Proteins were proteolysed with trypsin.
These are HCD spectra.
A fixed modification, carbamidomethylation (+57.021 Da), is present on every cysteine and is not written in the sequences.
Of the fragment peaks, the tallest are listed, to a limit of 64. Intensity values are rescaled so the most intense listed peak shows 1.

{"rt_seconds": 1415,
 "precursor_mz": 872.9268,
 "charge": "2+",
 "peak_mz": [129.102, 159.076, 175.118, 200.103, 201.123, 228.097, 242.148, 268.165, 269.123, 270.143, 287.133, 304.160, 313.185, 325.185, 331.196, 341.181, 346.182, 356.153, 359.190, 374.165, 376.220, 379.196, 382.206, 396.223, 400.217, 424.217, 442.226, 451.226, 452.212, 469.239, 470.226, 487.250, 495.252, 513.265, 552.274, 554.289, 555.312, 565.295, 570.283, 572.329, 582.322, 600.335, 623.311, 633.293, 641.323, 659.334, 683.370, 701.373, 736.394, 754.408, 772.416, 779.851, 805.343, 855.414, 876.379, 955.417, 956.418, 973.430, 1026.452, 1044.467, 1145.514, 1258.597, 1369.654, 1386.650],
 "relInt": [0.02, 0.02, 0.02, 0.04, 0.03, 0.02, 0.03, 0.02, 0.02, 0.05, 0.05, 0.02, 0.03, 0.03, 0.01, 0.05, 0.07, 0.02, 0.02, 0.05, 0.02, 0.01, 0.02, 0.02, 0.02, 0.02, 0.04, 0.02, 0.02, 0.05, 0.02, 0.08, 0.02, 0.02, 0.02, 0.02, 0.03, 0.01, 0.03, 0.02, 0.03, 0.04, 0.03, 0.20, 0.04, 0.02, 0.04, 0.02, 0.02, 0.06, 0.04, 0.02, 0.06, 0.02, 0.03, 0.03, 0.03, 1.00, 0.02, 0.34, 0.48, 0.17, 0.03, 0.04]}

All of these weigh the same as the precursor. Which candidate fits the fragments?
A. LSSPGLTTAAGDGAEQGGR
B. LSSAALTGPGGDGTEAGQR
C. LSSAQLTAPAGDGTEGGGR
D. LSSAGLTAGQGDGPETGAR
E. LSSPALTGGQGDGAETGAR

C. Counting the matched b and y ions gives 4 for A, 6 for B, 16 for C, 6 for D and 2 for E.

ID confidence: very high, 99%
Fragment assignments: int(SA) (159.076), y1 (175.118), int(AQ) (200.103), b2 (201.123), int(QL) (242.148), int(SAQ-H2O) (269.123), b3-H2O (270.143), int(SAQ) (287.133), int(AQL) (313.185), a4 (331.196), b4-H2O (341.181), y4 (346.182), b4 (359.190), int(SSAQ) (374.165), int(SAQL) (400.217), b5-H2O (469.239), b5-NH3 (470.226), b5 (487.250), b6-H2O (582.322), b6 (600.335), y7 (633.293), b7-H2O (683.370), b7 (701.373), b8-H2O (754.408), b8 (772.416), y9 (805.343), y10 (876.379), y11-H2O (955.417), y11-H2O iso1 (956.418), y11 (973.430), y12-H2O (1026.452), y12 (1044.467), y13 (1145.514), y14 (1258.597), y15 (1386.650)